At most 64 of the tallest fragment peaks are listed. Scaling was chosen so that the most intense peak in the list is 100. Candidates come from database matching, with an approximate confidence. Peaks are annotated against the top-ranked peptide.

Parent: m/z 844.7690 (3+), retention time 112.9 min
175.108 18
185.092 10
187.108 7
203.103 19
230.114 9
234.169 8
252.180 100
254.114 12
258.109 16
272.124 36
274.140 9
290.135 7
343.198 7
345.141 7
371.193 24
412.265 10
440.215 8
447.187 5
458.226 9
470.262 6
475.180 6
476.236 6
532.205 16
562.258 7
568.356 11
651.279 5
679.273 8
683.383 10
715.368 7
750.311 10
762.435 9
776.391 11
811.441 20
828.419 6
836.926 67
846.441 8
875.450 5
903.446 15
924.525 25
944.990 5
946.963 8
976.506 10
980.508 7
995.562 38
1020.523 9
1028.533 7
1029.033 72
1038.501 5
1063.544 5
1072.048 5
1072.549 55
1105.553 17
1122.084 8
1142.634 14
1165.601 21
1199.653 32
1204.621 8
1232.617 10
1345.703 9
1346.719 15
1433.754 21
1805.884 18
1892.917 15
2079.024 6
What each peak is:
a2 175.108
b2-H2O 185.092
internal-SV 187.108
b2 203.103
y2-H2O 234.169
y2 252.180
b3-H2O 272.124
internal-SVS 274.140
b3 290.135
b4-H2O 371.193
b5-H2O 458.226
b5 476.236
y7 762.435
y16++ 944.990
y17++ 980.508
y18-NH3++ 1020.523
y18++ 1029.033
y19-H2O++ 1063.544
y19++ 1072.549
y20++ 1122.084
y21++ 1165.601
y10 1232.617
y11 1345.703
Match: TTSVSPANTTNLLC(nem)EISATK(+8)DPK(+8) - good, 90%
Modified residues: N-ethylmaleimide on C14, a heavy SILAC label on K20 and a heavy SILAC label on K23
Elemental formula: C94[13C]12H178N24[15N]4O40S
Theoretical neutral mass: 2531.2760 Da
Mass error: +3.6 ppm
Explained intensity: 46%
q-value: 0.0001
Protein match: GTPase-GDP dissociation stimulator vimar (vimar, A1Z6S7)
Measured neutral mass: 2531.285 Da
Order not shown by the fragments: N8-L12, C14-I16, S17-D21, P22-K23

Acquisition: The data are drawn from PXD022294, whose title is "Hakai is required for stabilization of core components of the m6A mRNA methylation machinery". Taxonomy: Drosophila melanogaster. Sample details: strain: S2R+; material: cells; silac mix: Hakai knockdown (heavy) vs lacZ control knockdown (light), forward. The protease used was trypsin. Peptides were fragmented with HCD and the spectra were recorded on Q Exactive Plus.